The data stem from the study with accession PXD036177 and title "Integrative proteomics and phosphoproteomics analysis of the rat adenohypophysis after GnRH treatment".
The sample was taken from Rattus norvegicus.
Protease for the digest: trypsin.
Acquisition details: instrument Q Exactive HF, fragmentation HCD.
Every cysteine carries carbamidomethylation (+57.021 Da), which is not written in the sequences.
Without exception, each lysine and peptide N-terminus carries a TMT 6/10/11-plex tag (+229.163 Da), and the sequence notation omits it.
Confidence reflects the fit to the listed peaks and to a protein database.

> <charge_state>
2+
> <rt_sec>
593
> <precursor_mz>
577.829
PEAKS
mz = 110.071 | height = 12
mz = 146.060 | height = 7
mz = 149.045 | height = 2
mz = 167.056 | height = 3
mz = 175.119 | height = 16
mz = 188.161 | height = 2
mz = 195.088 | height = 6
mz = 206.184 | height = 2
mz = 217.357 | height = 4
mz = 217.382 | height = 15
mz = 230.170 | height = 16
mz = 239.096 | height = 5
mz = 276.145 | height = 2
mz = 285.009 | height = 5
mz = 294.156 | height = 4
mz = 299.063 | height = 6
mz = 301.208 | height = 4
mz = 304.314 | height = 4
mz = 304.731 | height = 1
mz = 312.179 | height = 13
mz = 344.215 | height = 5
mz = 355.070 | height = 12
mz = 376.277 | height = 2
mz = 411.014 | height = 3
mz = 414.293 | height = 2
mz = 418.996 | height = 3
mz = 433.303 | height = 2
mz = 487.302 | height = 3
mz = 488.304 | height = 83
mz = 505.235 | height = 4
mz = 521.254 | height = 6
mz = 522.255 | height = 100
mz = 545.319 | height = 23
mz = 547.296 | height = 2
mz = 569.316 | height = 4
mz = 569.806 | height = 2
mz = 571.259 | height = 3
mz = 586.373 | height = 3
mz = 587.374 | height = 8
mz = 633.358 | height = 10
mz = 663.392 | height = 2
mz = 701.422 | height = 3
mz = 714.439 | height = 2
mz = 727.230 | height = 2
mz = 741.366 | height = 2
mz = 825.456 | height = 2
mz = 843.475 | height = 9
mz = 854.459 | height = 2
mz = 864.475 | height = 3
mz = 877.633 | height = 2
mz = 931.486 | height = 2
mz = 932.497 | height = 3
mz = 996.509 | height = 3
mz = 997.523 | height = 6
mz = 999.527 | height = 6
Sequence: ALAQTEHR
Confidence: 0.98
Could also be: none found
Modifications: only the fixed ones | Calculated mass: 1153.6407 Da | Share of listed intensity explained: 18% | Bonds covered: 5 of 7 | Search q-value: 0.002 | Organism: Rattus norvegicus | Order not shown by the fragments: A3-T5
Fragment assignments:
* 110.07 = imm(H)
* 175.12 = y1
* 230.17 = whole tag
* 301.21 = b1
* 312.18 = y2
* 414.29 = b2
* 569.32 = p-NH3++
* 714.44 = b5
* 741.37 = y6
* 843.48 = b6
* 854.46 = y7